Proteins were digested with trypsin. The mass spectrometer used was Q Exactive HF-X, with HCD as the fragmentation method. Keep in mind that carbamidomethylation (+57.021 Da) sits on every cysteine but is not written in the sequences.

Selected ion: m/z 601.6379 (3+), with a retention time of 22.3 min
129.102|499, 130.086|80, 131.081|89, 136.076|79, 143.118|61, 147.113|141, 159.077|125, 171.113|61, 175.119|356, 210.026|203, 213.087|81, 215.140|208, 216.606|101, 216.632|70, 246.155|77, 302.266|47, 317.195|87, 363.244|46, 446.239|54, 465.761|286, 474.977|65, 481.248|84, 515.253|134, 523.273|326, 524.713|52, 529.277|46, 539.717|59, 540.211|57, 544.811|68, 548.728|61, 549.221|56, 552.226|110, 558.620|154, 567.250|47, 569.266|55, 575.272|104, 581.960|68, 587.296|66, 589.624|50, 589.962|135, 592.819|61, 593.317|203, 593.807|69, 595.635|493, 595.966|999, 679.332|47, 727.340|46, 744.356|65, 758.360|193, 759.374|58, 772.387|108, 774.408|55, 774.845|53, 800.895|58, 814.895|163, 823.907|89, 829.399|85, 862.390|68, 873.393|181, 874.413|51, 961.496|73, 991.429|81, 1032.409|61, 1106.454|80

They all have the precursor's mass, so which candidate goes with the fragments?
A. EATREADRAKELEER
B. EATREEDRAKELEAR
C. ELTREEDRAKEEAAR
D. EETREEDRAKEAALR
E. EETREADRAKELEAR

Answer: C
Matched b and y fragment ions: 2 for A, 3 for B, 13 for C, 3 for D and 3 for E.

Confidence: 99%
Annotated peaks:
y1: 175.119
a2: 215.140
y2: 246.155
y3: 317.195
y4: 446.239
y8^2: 465.761
b8^2: 515.253
y9^2: 523.273
y14^3: 558.620
y5: 575.272
precursor-H2O^3: 595.635
precursor-NH3^3: 595.966
b11^2: 679.332
b6: 758.360
y13-NH3^2: 772.387
y7: 774.408
b14^2: 814.895
b7: 873.393